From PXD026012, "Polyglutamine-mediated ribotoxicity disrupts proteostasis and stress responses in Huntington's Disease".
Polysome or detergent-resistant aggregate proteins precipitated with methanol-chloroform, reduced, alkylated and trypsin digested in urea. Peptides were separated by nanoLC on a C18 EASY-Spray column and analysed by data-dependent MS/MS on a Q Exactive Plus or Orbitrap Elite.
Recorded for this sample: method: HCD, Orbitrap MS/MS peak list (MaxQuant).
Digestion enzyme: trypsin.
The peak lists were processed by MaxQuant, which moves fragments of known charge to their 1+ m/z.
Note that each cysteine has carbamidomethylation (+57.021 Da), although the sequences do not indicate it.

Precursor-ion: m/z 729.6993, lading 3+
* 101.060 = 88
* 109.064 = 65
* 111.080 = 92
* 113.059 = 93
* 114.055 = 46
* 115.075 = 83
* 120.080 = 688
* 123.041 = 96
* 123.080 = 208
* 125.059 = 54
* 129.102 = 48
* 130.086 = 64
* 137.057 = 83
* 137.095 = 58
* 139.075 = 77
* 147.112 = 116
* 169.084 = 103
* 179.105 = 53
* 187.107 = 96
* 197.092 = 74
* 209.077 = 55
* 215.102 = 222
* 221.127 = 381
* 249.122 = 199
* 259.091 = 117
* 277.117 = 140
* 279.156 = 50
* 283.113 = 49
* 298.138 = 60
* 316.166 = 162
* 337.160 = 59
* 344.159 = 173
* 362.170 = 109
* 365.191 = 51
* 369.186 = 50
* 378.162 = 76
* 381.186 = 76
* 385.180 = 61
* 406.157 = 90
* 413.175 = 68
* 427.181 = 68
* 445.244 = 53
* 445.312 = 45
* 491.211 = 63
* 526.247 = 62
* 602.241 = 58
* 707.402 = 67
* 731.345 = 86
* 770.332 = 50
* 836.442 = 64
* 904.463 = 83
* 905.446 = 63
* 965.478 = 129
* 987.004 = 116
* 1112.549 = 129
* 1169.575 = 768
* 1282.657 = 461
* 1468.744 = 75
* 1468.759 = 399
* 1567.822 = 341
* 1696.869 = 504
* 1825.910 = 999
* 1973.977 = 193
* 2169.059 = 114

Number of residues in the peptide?
Number of residues: 19.

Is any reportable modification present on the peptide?
Yes, the peptide bears acetylation on the N-terminus.

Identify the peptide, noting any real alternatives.
#1 [Acetyl]-ATFEEVSVLGFEEFDKAVK: confident, 99%

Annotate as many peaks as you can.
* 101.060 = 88 [?]
* 109.064 = 65 [?]
* 111.080 = 92 [?]
* 113.059 = 93 [?]
* 114.055 = 46 [b1]
* 115.075 = 83 [?]
* 120.080 = 688 [imm(F)]
* 123.041 = 96 [?]
* 123.080 = 208 [?]
* 125.059 = 54 [?]
* 129.102 = 48 [y1-H2O]
* 130.086 = 64 [y1-NH3]
* 137.057 = 83 [?]
* 137.095 = 58 [?]
* 139.075 = 77 [?]
* 147.112 = 116 [y1]
* 169.084 = 103 [?]
* 179.105 = 53 [?]
* 187.107 = 96 [a2]
* 197.092 = 74 [b2-H2O]
* 209.077 = 55 [?]
* 215.102 = 222 [b2]
* 221.127 = 381 [internal-TF-CO]
* 249.122 = 199 [internal-TF]
* 259.091 = 117 [internal-EE]
* 277.117 = 140 [internal-FE]
* 279.156 = 50 [?]
* 283.113 = 49 [?]
* 298.138 = 60 [?]
* 316.166 = 162 [?]
* 337.160 = 59 [?]
* 344.159 = 173 [b3-H2O]
* 362.170 = 109 [b3]
* 365.191 = 51 [?]
* 369.186 = 50 [?]
* 378.162 = 76 [internal-TFE]
* 381.186 = 76 [?]
* 385.180 = 61 [?]
* 406.157 = 90 [internal-FEE]
* 413.175 = 68 [?]
* 427.181 = 68 [?]
* 445.244 = 53 [?]
* 445.312 = 45 [y4]
* 491.211 = 63 [b4]
* 526.247 = 62 [?]
* 602.241 = 58 [b5-H2O]
* 707.402 = 67 [y6]
* 731.345 = 86 [?]
* 770.332 = 50 [?]
* 836.442 = 64 [y7]
* 904.463 = 83 [y16-H2O++]
* 905.446 = 63 [?]
* 965.478 = 129 [y8]
* 987.004 = 116 [y17++]
* 1112.549 = 129 [y9]
* 1169.575 = 768 [y10]
* 1282.657 = 461 [y11]
* 1468.744 = 75 [?]
* 1468.759 = 399 [y13]
* 1567.822 = 341 [y14]
* 1696.869 = 504 [y15]
* 1825.910 = 999 [y16]
* 1973.977 = 193 [?]
* 2169.059 = 114 [?]